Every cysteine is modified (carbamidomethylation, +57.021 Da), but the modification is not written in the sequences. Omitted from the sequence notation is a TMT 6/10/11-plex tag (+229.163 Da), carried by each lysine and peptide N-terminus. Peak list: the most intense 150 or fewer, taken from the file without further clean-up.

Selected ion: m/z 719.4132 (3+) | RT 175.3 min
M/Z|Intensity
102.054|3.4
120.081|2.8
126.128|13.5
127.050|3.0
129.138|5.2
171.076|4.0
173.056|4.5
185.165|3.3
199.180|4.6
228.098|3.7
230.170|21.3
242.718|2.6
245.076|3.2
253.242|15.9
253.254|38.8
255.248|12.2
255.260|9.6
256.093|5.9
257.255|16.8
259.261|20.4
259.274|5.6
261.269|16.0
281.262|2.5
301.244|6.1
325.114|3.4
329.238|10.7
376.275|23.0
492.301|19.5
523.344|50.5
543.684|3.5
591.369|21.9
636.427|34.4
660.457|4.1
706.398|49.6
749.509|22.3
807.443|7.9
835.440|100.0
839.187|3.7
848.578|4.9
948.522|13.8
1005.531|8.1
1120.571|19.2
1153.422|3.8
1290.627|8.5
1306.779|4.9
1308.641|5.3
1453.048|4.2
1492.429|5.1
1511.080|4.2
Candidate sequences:
* VYVDEIGDTSVIIFK - secure
Formula: C95[13C]8H164N18[15N]2O29
Matched intensity: 68%
Cleavages seen: 12 of 14
Source protein: T-complex protein 1 subunit theta (MGAL_10B079740, A0A8B6CDY5)
Residues: 350-364
Taxon: Mytilus galloprovincialis
Order not fixed by the main ion series: G7-D8, T9-S10
Assignments: 376.275 is y(1) | 523.344 is y(2) | 636.427 is y(3) | 749.509 is y(4) | 848.578 is y(5) | 329.238 is b(1) | 492.301 is b(2) | 591.369 is b(3) | 706.398 is b(4) | 835.440 is b(5) | 948.522 is b(6) | 1120.571 is b(8) | 1308.641 is b(10) | 1290.627 is b(10)-H2O | 301.244 is a(1) | 807.443 is a(5) | 173.056 is internal GD | 245.076 is internal DE | 102.054 is imm E | 120.081 is imm F | 230.170 is intact tag | 126.128 is reporter ion | 129.138 is reporter ion

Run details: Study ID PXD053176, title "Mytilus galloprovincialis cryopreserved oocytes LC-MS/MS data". Species: Mytilus galloprovincialis. Recorded for this sample: material: oocytes; multiplexed conditions: seawater control, DMSO 1.5 M, ethylene glycol 1.5 M, each cryoprotectant with flash freezing or monitored slow freezing; fraction: 5. The protease here was trypsin. Tandem mass spectra were obtained on LTQ Orbitrap Elite.